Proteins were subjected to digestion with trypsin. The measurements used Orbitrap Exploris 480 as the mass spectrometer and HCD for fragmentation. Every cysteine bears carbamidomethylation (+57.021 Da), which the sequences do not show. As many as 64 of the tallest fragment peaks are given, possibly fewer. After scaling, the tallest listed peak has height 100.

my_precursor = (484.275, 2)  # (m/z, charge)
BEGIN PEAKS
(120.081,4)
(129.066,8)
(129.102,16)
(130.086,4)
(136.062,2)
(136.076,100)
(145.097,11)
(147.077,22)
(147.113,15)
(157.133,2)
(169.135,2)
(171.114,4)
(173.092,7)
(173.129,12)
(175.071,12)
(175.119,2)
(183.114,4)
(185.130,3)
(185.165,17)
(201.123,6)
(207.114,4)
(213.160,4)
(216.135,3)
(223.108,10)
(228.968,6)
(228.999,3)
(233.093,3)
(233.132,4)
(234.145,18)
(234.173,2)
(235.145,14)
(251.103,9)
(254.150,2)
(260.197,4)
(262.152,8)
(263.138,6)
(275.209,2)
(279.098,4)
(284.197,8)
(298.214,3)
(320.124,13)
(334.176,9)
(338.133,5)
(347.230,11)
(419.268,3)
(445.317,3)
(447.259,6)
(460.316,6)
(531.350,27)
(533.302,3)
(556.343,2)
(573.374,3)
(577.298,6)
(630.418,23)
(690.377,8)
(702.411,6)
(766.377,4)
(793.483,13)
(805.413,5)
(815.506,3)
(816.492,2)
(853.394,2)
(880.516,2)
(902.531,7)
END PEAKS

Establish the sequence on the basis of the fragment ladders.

The neutral mass of the precursor (m/z 484.275, 2+) is 966.535 Da.

With water plus a proton (19.018) as the starting point, the y ladder from the C-terminus reads:
y1 147.113: +128.095 = K
y2 234.145: +87.032 = S
y3 347.230: +113.085 = L/I
y4 460.316: +113.086 = L/I
y5 531.350: +71.034 = A
y6 630.418: +99.068 = V
y7 793.483: +163.065 = Y
y8 880.516: +87.033 = S
From the final y ion to the whole peptide (MH+): 87.03 = S

Reading from the N-terminal end, the b series starts at a proton (1.007):
b2 175.071: +174.064 = maybe S + S
b3 338.133: +163.062 = Y

Peptide matched to the spectrum: SSYVALISK, computed mass 966.539 Da. The masses do not tell L from I, so that choice is not read from the ladders.

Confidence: 99%
Ion assignments:
| m/z | ion |
|---|---|
| 136.076 | imm(Y) |
| 531.350 | y5 |
| 630.418 | y6 |
| 147.077 | a2 |
| 234.145 | y2 |
| 129.102 | y1-H2O |
| 147.113 | y1 |
| 235.145 | YV-CO internal |
| 793.483 | y7 |
| 320.124 | b3-H2O |
| 173.129 | IS-CO internal |
| 175.071 | b2 |
| 347.230 | y3 |
| 223.108 | SY-CO internal |
| 334.176 | YVA internal |
| 251.103 | SY internal |
| 284.197 | VAL internal |
| 460.316 | y4 |
| 263.138 | YV internal |
| 447.259 | YVAL internal |
| 201.123 | IS internal |
| 338.133 | b3 |
| 130.086 | y1-NH3 |
| 183.114 | IS-H2O internal |
| 171.114 | VA internal |
| 233.093 | SY-H2O internal |
| 216.135 | y2-H2O |
| 185.130 | AL internal |
| 298.214 | ALI internal |
| 880.516 | y8 |
| 157.133 | AL-CO internal |